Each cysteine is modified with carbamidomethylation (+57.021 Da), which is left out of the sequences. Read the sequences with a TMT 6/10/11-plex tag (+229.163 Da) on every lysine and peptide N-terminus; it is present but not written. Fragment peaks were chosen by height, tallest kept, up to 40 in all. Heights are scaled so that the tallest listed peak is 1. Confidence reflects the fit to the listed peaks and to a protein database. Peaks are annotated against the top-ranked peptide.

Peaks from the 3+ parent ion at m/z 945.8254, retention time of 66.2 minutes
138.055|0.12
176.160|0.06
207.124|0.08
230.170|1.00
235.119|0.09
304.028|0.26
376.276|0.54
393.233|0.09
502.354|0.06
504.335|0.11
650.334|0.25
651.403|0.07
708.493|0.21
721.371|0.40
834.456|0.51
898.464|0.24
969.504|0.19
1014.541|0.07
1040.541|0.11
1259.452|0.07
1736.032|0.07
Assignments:
- 230.170: tag ion
- 376.276: y1
- 834.456: b5
- 721.371: b4
- 650.334: b3
- 898.464: y6
- 969.504: y7
- 1040.541: y8
- 504.335: y3
- 393.233: b1
- 235.119: internal-PH
- 207.124: internal-PH-CO
- 651.403: y4
- 1014.541: b7-H2O
Possible sequences: {"YQEALPTVANSTGPHAASCFGAK": "90%"}
Theoretical neutral mass: 2834.4427 Da | Precursor error: +4.1 ppm | Share of listed intensity explained: 81% | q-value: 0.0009 | Observed mass: 2834.454 Da

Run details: The sample was prepared from Mus musculus. Conditions of this sample: material: liver. The protein sample was treated with trypsin for digestion. The mass spectrometer used for acquisition was Q Exactive HF.